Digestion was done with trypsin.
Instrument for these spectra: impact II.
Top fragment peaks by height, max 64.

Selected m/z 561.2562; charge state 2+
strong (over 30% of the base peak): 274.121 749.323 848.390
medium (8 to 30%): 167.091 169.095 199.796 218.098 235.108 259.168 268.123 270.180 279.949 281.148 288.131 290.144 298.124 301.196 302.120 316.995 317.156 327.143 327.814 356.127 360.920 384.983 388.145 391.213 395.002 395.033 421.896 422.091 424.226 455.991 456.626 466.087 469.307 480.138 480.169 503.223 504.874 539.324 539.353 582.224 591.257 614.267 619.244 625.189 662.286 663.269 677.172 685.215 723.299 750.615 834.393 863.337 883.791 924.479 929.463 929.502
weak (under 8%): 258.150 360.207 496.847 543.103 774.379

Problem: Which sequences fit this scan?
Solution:
  SWVSAWDDR (confidence 99%)

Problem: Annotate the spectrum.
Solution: 290.14 [y2]; 591.26 [y4]; 662.29 [y5]; 749.32 [y6]; 848.39 [y7]; 274.12 [b2]; 388.15 [y3-17]

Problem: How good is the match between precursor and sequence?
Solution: The m/z calculates to 561.2542, so the error is +3.6 ppm.

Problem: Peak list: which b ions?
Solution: b2.